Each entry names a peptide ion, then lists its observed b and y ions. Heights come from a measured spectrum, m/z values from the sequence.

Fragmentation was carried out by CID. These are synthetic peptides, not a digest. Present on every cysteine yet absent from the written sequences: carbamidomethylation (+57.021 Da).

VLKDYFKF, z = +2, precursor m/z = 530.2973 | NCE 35
```
    166.086(15) "y1"
    213.160(22) "b2"
    294.181(18) "y2"
    341.255(6) "b3"
    424.221(95) "y6^2+"
    441.250(9) "y3"
    447.758(50) "b7^2+"
    456.282(64) "b4"
    480.763(52) "y7^2+"
    604.313(27) "y4"
    619.345(10) "b5"
    719.340(55) "y5"
    766.413(80) "b6"
    847.435(100) "y6"
    894.508(35) "b7"
    960.519(10) "y7"
```

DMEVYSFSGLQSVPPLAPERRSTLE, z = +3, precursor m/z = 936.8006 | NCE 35
```
    376.117(3) "b3"
    475.186(3) "b4"
    494.265(4) "y8^2+"
    529.783(5) "y9^2+"
    634.852(2) "y11^2+"
    638.249(2) "b5"
    683.378(100) "y12^2+"
    725.281(2) "b6"
    732.912(6) "y13^2+"
    776.428(8) "y14^2+"
    840.457(8) "y15^2+"
    872.349(2) "b7"
    896.999(3) "y16^2+"
    925.510(7) "y17^2+"
    959.382(1) "b8"
    969.026(18) "y18^2+"
    1042.560(10) "y19^2+"
    1086.076(23) "y20^2+"
    1129.487(2) "b10"
    1167.608(42) "y21^2+"
    1217.142(11) "y22^2+"
    1257.546(2) "b11"
    1274.629(1) "b23^2+"
    1281.664(6) "y23^2+"
    1331.171(2) "b24^2+"
    1443.646(8) "b13"
```

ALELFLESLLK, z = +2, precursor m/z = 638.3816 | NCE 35
```
    185.128(9) "b2"
    260.197(24) "y2"
    295.181(5) "y5^2+"
    314.171(27) "b3"
    373.281(42) "y3"
    425.258(5) "y7^2+"
    427.255(33) "b4"
    460.313(64) "y4"
    481.800(3) "y8^2+"
    546.321(39) "y9^2+"
    574.324(41) "b5"
    589.356(56) "y5"
    602.863(12) "y10^2+"
    687.408(39) "b6"
    702.440(61) "y6"
    816.450(42) "b7"
    849.508(100) "y7"
    903.482(47) "b8"
    962.592(47) "y8"
    1016.566(38) "b9"
    1091.635(41) "y9"
    1129.650(36) "b10"
```

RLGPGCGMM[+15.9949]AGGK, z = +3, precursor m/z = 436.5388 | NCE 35
```
    135.600(3) "b2^2+"
    147.113(2) "y1"
    204.134(5) "y2"
    212.637(3) "b4^2+"
    240.118(5) "y5^2+"
    241.148(19) "b5^2+"
    261.156(12) "y3"
    270.192(11) "b2"
    305.638(11) "y6^2+"
    321.163(97) "b6^2+"
    327.214(17) "b3"
    332.193(20) "y4"
    334.149(54) "y7^2+"
    349.674(50) "b7^2+"
    414.164(48) "y8^2+"
    415.194(65) "b8^2+"
    424.267(55) "b4"
    442.675(1) "y9^2+"
    479.228(57) "y5"
    481.288(38) "b5"
    488.712(24) "b9^2+"
    491.201(5) "y10^2+"
    519.712(17) "y11^2+"
    524.230(21) "b10^2+"
    552.741(19) "b11^2+"
    576.254(4) "y12^2+"
    581.252(14) "b12^2+"
    610.269(27) "y6"
    641.319(26) "b6"
    667.290(100) "y7"
    698.340(10) "b7"
    827.321(2) "y8"
    829.381(1) "b8"
    884.342(1) "y9"
```

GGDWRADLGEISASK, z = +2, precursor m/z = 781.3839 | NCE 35
```
    234.145(2) "y2"
    305.182(2) "y3"
    392.214(7) "y4"
    505.298(7) "y5"
    529.239(6) "b10^2+"
    572.258(3) "b5"
    634.341(2) "y6"
    643.295(2) "b6"
    664.815(1) "b13^2+"
    666.849(100) "y12^2+"
    691.362(5) "y7"
    708.331(2) "b14^2+"
    724.362(3) "y13^2+"
    752.873(2) "y14^2+"
    758.322(17) "b7"
    804.446(13) "y8"
    871.406(3) "b8"
    919.473(2) "y9"
    928.427(2) "b9"
    990.510(3) "y10"
    1057.470(14) "b10"
    1170.554(9) "b11"
    1257.586(3) "b12"
    1328.623(7) "b13"
    1415.655(4) "b14"
```